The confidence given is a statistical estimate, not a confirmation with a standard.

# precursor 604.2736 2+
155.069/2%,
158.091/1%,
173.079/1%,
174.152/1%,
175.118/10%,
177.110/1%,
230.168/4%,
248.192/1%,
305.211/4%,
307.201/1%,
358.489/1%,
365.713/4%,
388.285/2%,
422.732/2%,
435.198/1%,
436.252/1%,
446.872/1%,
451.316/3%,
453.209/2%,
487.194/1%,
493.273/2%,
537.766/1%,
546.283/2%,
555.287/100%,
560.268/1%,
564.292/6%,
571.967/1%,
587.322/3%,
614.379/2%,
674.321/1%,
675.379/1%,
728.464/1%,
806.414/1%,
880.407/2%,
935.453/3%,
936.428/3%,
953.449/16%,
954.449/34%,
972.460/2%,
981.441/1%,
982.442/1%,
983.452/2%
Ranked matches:
1) (tmtpro)-MGLS(ph)MER: confident
PTMs: a TMTpro tag on the N-terminus and phosphorylation on S4; Formula: C40[13C]7H84N11[15N]2O17PS2; Monoisotopic mass: 1206.5463 Da; Error: -11.3 ppm; Matched intensity: 53%; Measured neutral mass: 1206.533 Da; Order taken from the database: L3-S4, M5-E6
Assignments: 158.091 -> y1-NH3+, 175.118 -> y1+, 435.198 -> y3+, 436.252 -> b1+, 493.273 -> b2+, 555.287 -> precursor-H3PO4++, 674.321 -> y6-H3PO4+, 675.379 -> b4-H3PO4+, 806.414 -> b5-H3PO4+, 935.453 -> b6-H3PO4+

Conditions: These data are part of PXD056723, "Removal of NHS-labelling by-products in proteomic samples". The study's record names Homo sapiens and Bos taurus. The sample: strain: Expi293; material: cell line tryptic peptides; treatment: pooled quench conditions; extract: phosphopeptide enriched (Zr IMAC); pooled channels: Tris, hydroxylamine, methylamine quench. The proteins underwent trypsin digestion. The mass spectrometer used was Orbitrap Ascend, with HCD as the fragmentation method.